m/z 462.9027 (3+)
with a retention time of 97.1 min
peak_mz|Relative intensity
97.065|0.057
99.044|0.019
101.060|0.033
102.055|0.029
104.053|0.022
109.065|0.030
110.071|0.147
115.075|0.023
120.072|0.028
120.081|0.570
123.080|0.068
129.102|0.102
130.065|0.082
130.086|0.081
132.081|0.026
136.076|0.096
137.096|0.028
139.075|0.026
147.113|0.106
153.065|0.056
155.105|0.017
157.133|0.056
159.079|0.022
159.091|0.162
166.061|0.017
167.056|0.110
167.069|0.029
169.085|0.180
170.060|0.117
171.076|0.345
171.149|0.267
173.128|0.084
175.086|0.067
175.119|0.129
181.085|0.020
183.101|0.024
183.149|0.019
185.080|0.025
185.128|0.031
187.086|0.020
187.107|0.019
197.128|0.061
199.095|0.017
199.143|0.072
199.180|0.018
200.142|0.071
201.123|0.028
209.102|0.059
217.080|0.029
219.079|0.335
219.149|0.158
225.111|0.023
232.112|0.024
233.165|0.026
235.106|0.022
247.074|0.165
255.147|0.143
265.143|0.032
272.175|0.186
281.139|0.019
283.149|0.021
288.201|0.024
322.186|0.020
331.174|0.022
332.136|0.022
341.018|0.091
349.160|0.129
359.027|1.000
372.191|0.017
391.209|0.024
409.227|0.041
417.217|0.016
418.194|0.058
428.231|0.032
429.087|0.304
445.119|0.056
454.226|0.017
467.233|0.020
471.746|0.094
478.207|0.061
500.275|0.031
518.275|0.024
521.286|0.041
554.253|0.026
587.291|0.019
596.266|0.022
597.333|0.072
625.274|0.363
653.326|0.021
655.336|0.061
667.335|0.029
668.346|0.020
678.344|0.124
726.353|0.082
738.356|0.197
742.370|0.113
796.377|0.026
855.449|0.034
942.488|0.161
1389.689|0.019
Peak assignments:
| m/z | ion |
|---|---|
| 102.055 | E immonium |
| 104.053 | M immonium |
| 110.071 | H immonium |
| 129.102 | y1-H2O+ |
| 130.086 | y1-NH3+ |
| 147.113 | y1+ |
| 219.079 | a2+ |
| 247.074 | b2+ |
| 428.231 | y7++ |
| 471.746 | y8++ |
| 500.275 | y4-H2O+ |
| 518.275 | y4+ |
| 521.286 | y9++ |
| 655.336 | y5+ |
| 742.370 | y6+ |
| 855.449 | y7+ |
| 942.488 | y8+ |
Suggested sequence: DMVVSLSHELEK
Confidence: very strong
Close rivals: none in contention
Modified residues: none
Monoisotopic mass: 1385.6861 Da
Precursor mass error: +0.1 ppm
Backbone bonds with an ion: 8 of 11
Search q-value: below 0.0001
From protein: Tuftelin-interacting protein 11 (Tfip11, Q9ERA6)
Location: 348-359
Species: Mus musculus
Order taken from the database: D1-M2, E9-E11

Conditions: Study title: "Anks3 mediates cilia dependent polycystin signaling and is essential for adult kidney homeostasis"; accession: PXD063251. Organism of origin: Mus musculus. The enzyme used for digestion was trypsin. Instrument used: Q Exactive Plus.